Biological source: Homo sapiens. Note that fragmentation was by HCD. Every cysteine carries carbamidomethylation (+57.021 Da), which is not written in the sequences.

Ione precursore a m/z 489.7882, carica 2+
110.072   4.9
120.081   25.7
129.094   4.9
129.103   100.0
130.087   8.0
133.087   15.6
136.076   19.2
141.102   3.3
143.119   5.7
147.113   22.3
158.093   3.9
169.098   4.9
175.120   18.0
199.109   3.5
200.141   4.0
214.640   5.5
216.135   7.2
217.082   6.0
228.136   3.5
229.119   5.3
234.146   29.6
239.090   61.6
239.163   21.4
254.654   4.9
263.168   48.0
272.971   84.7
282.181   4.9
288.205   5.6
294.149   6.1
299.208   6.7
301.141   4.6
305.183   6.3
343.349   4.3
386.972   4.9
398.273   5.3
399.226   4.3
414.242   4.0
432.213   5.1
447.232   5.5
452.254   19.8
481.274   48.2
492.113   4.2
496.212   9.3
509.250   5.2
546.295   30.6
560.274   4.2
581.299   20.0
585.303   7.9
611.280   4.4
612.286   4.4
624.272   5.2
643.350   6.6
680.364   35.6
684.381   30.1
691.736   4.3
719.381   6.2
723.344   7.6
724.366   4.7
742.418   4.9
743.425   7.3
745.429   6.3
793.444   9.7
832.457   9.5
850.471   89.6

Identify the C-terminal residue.
K (lysine).

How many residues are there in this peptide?
9 amino acid residues.

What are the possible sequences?
KGIVEFASK, very strong

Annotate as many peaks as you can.
y1 (147.11), y2 (234.15), y3 (305.18), y4 (452.25), y5 (581.30), y6 (680.36), y7 (793.44), y8 (850.47), b3 (299.21), b4 (398.27), b7 (745.43), b8 (832.46), y1-H2O (129.10), y1-NH3 (130.09), y2-H2O (216.14), b2-NH3 (169.10), b3-NH3 (282.18), p-NH3++ (481.27), int(GIVE) (399.23), F immonium (120.08)

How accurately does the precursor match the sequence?
The error is +7.4 ppm, given a calculated m/z of 489.7846.